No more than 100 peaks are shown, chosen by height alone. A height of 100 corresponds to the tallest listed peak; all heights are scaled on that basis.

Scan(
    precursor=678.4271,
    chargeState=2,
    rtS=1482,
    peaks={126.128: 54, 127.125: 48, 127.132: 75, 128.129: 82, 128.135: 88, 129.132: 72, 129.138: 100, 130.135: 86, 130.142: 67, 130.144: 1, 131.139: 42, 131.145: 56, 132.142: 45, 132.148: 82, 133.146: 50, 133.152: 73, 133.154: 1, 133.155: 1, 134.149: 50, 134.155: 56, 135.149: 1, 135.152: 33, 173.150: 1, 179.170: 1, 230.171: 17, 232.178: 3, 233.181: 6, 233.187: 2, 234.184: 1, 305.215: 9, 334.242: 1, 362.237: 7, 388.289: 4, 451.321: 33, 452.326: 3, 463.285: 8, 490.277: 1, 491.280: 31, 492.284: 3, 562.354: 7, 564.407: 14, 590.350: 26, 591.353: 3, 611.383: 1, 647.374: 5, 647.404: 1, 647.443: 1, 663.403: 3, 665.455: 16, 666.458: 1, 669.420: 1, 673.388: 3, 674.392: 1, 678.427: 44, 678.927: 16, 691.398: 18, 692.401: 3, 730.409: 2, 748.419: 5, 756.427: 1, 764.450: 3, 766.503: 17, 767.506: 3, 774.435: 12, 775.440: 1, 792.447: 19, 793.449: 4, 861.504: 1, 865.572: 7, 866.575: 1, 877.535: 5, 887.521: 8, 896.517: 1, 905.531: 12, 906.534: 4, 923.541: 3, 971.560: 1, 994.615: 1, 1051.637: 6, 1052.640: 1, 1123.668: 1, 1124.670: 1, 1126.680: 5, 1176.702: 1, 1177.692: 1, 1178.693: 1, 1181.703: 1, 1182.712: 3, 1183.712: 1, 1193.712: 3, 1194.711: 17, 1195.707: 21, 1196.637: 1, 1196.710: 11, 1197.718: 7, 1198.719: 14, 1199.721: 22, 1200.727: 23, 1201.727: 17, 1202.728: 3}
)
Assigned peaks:
reporter 126.128
reporter 127.125
reporter 127.132
reporter 128.129
reporter 128.135
reporter 129.132
reporter 129.138
reporter 130.135
reporter 130.142
reporter 130.144
reporter 131.139
reporter 131.145
reporter 132.142
reporter 132.148
reporter 133.146
reporter 133.152
reporter 133.154
reporter 133.155
reporter 134.149
reporter 134.155
reporter 135.149
reporter 135.152
whole tag 305.215
a1 334.242
b1 362.237
y1 451.321
y1 isotope 452.326
a2 463.285
b2 491.280
b2 isotope 492.284
a3 562.354
y2 564.407
b3 590.350
b3 isotope 591.353
y3-18 647.443
a4 663.403
y3 665.455
y3 isotope 666.458
p-18^2+ 669.420
b4-18 673.388
b4-18 isotope 674.392
p^2+ 678.427
p^2+ isotope 678.927
b4 691.398
b4 isotope 692.401
a5 764.450
y4 766.503
y4 isotope 767.506
b5-18 774.435
b5-18 isotope 775.440
b5 792.447
b5 isotope 793.449
y5 865.572
y5 isotope 866.575
a6 877.535
b6-18 887.521
b6 905.531
b6 isotope 906.534
y6 994.615
Proposed peptides:
- (+304.21)-GEVTTLK(+304.21), probability 0.99
Mods: a TMTpro tag on the N-terminus and a TMTpro tag on K7; Molecular formula: C48[13C]14H108N10[15N]4O18; Share of listed intensity explained: 87%; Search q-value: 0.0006; From protein: Dihydropyrimidinase (Dpys, Q9EQF5); Position in protein: 495-501; Taxon: Mus musculus; Precursor neutral mass: 1354.840 Da

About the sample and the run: Sample organism: Mus musculus. Sample conditions: run type: fraction series; material: liver; fraction: 40. The digest was prepared with trypsin. Tandem mass spectra were obtained on Orbitrap Exploris 480 by means of HCD fragmentation.